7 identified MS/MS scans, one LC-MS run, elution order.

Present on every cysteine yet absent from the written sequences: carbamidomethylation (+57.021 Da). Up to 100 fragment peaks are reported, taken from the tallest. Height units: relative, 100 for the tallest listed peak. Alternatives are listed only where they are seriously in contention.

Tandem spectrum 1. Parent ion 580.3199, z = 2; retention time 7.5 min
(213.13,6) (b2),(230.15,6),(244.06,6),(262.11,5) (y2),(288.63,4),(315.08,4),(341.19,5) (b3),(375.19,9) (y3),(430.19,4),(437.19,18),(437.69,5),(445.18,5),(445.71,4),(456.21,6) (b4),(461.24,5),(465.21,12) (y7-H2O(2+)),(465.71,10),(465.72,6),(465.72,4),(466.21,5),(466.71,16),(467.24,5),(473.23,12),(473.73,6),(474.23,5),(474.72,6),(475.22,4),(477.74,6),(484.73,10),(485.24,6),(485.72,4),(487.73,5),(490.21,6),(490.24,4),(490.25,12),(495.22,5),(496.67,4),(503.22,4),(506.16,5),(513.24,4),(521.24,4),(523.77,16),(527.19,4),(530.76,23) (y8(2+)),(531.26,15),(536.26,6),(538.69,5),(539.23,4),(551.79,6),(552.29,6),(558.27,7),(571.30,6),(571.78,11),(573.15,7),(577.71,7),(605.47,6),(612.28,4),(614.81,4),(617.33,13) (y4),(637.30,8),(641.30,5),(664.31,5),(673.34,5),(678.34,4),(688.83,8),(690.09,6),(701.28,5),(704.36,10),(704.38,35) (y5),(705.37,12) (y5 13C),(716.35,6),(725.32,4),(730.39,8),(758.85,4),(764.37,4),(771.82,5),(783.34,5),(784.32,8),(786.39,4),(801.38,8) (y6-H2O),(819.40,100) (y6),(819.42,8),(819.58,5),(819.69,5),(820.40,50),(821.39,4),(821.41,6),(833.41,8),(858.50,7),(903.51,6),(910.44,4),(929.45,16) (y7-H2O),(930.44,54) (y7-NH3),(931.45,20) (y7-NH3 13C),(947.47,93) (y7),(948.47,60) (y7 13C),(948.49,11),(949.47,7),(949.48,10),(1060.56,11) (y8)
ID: VLQDSK(gg)LDK (0.99)
Modified residues: a diglycine remnant of ubiquitin on K6; Molecular formula: C49H86N14O18; Precursor error: +0.7 ppm; Cleavages seen: 7 of 8; From protein: Heat shock protein 70 (Q6WGI4); Location: 303-311

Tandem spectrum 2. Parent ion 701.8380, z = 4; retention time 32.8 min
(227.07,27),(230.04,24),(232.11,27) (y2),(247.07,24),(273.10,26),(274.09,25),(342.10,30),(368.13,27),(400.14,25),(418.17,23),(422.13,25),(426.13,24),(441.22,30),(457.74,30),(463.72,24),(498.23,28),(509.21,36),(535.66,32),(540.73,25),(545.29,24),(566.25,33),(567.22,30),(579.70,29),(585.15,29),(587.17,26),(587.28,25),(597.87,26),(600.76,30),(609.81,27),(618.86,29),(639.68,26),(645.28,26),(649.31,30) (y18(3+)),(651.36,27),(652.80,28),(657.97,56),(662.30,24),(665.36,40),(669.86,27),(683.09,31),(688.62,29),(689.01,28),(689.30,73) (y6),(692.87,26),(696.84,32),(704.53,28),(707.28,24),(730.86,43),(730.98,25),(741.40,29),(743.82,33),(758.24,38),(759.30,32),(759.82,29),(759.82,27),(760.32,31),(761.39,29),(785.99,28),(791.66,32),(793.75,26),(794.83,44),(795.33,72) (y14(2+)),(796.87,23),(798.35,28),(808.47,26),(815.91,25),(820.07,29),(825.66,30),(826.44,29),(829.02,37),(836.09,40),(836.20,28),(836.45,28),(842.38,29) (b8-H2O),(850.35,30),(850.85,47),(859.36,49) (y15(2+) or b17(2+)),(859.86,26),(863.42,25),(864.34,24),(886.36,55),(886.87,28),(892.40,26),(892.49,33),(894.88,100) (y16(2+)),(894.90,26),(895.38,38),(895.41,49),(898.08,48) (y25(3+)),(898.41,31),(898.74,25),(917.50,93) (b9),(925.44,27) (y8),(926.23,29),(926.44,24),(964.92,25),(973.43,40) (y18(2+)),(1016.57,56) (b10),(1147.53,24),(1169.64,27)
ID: LGLADKYVGVAEANGEEYHVEAQEGR (0.90)
Modified residues: none; Molecular formula: C121H186N34O43; Precursor error: -6.6 ppm; Cleavages seen: 8 of 25; From protein: 60S large subunit ribosomal protein uL18 (A0A7L5NT06); Location: 112-137

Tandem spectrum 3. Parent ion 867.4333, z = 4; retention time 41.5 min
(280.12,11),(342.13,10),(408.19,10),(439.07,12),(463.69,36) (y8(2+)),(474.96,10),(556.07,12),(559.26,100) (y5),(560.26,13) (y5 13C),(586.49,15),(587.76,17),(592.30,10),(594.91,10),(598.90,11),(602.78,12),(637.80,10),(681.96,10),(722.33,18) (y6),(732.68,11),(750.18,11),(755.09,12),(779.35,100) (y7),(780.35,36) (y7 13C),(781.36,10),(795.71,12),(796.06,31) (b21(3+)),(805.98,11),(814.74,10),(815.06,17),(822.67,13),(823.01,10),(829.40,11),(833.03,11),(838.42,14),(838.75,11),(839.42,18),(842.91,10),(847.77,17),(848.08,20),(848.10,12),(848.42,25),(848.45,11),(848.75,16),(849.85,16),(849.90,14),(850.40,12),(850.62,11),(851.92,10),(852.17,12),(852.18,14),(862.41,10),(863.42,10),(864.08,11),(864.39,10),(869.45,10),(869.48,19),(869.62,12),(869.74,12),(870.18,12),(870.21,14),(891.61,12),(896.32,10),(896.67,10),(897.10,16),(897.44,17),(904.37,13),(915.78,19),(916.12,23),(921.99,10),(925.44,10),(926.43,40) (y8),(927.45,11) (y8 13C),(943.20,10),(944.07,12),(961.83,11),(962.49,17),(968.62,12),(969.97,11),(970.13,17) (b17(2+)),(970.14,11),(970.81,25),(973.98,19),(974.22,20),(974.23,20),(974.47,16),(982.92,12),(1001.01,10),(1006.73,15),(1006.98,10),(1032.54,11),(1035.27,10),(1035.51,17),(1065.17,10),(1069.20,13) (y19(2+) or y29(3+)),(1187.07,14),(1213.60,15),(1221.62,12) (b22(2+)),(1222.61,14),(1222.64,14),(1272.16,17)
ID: VYTSRYIGSM(ox)VGDVHRTLLYGGVFGYPADTR (0.99)
Modified residues: oxidation on M10; Molecular formula: C156H236N42O46S; Precursor error: -2.8 ppm; Cleavages seen: 7 of 30; From protein: fructose-bisphosphatase (FBP, A3QSS7); Location: 445-475

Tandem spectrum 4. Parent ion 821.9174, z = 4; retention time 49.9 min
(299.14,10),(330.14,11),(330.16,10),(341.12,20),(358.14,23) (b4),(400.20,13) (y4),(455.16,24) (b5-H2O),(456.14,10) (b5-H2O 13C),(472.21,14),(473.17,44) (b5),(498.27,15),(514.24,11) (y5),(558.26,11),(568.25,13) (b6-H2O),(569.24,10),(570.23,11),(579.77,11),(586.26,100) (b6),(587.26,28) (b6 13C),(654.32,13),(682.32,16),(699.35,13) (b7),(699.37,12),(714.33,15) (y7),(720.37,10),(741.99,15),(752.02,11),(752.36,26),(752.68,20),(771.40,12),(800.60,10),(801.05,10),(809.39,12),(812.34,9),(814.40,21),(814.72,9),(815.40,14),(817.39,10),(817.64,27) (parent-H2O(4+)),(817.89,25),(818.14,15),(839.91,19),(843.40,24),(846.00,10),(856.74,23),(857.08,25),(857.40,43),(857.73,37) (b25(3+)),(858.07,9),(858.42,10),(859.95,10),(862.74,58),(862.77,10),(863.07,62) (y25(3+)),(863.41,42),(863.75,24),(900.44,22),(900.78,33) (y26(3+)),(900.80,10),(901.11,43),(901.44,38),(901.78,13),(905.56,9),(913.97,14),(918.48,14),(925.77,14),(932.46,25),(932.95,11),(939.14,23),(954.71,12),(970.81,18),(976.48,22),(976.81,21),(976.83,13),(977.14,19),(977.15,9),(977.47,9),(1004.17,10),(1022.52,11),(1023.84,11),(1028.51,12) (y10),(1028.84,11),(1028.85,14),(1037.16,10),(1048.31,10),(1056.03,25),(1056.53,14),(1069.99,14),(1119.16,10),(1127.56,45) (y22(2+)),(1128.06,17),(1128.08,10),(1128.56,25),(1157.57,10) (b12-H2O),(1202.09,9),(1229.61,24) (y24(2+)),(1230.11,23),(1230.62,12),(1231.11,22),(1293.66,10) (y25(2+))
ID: NSGVDLIQGFGSFVDAHTVAIKADQAENPAGR (0.99)
Modified residues: none; Molecular formula: C142H222N42O48; Precursor error: +5.6 ppm; Cleavages seen: 10 of 31; From protein: Glutathione reductase (gr, A0A7I8I5R5); Location: 111-142

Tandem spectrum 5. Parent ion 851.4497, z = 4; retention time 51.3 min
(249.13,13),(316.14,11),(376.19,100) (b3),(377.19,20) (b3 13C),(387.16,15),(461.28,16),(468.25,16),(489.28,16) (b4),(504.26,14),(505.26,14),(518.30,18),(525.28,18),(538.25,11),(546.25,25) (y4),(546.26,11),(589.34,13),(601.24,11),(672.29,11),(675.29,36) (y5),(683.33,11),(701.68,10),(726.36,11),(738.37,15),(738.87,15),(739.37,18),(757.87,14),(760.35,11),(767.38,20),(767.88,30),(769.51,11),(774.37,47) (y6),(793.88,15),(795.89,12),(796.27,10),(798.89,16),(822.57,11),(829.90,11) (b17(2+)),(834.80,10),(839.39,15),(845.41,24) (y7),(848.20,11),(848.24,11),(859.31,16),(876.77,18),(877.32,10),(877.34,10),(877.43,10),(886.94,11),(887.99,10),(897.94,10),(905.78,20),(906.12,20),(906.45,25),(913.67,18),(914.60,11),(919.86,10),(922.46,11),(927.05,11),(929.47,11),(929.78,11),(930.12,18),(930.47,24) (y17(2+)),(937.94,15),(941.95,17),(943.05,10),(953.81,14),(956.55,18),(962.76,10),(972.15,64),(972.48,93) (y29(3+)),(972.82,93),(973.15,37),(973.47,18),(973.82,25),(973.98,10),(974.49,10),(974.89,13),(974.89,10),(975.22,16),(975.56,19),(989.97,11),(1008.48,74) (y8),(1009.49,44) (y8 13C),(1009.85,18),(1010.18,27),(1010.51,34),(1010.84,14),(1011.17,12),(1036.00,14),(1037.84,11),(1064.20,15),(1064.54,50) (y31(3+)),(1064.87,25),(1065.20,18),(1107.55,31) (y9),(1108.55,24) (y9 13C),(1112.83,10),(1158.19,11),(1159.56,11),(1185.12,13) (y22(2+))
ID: VLYLGAASGTTVSHVSDIVGPTGIVYAVEFSHR (0.99)
Modified residues: none; Molecular formula: C154H240N40O47; Precursor error: +2.3 ppm; Cleavages seen: 12 of 32; From protein: rRNA 2'-O-methyltransferase fibrillarin (Nop1p, Q9ZSE3); Location: 124-156

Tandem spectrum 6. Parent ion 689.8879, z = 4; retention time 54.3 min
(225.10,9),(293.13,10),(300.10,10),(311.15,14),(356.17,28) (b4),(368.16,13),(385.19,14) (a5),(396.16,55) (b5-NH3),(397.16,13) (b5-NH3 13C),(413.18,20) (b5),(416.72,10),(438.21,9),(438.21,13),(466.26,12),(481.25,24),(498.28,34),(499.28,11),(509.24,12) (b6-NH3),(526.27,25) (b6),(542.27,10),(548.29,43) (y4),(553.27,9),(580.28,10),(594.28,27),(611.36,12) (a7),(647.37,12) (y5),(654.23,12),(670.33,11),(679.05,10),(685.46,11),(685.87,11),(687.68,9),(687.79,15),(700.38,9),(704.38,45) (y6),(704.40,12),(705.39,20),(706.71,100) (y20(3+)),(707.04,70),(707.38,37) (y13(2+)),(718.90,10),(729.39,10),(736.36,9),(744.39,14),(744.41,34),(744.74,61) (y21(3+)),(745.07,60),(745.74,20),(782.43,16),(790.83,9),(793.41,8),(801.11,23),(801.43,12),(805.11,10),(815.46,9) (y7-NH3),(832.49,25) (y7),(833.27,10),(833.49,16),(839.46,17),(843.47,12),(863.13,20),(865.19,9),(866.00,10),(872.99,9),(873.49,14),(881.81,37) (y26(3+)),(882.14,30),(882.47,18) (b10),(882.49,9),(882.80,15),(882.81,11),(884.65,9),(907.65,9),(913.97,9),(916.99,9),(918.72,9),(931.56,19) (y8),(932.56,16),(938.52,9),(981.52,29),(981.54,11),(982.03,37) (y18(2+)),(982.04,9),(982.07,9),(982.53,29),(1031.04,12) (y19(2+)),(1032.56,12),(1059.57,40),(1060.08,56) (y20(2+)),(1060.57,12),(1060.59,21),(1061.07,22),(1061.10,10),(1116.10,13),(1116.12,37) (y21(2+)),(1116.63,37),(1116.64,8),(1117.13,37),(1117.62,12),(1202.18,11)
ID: IGANGILGVSMAVCRAAALVKGVPLYR (0.99)
Modified residues: only the fixed ones; Molecular formula: C122H210N36O32S2; Precursor error: -4.7 ppm; Cleavages seen: 14 of 26; From protein: phosphopyruvate hydratase (eno02, Q9LEK7); Location: 106-132

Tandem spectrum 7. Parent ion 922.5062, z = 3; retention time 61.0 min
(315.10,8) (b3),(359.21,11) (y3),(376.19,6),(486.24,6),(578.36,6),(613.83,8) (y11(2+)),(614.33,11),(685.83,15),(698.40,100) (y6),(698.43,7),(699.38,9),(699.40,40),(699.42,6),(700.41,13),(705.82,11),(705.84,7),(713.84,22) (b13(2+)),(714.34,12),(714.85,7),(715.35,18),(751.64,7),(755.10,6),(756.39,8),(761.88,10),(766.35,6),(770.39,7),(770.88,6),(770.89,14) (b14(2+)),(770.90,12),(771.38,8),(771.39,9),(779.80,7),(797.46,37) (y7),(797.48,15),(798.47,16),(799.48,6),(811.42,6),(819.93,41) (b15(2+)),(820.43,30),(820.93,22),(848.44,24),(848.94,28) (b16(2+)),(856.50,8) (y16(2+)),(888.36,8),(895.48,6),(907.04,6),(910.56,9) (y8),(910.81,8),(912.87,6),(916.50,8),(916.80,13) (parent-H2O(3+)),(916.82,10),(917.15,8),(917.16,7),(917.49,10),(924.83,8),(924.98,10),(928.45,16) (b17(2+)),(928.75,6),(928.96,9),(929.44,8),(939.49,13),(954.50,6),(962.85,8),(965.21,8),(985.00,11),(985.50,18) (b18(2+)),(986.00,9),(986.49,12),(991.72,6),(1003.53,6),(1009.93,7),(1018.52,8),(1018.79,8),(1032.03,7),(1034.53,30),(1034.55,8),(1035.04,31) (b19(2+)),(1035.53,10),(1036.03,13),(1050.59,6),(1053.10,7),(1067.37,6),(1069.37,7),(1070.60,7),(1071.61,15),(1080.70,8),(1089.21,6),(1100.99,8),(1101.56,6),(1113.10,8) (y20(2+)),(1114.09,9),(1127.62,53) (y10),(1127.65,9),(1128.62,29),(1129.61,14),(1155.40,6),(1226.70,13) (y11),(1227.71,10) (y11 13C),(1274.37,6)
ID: QGEIINGRWAMLGIVGCIVPELLAR (0.99)
Modified residues: only the fixed ones; Molecular formula: C123H205N35O33S2; Precursor error: +3.2 ppm; Cleavages seen: 11 of 24; From protein: Chloroplast light-harvesting complex II protein Lhcbm3 (A4QPH9); Location: 151-175

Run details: The biological material was derived from Euglena gracilis. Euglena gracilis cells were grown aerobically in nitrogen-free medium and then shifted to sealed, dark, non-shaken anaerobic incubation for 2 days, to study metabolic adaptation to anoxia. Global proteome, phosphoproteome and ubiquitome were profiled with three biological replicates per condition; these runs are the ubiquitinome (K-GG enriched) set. Enzyme used for proteolysis: trypsin. Fragments were measured at unit resolution, so match them within 0.5 m/z.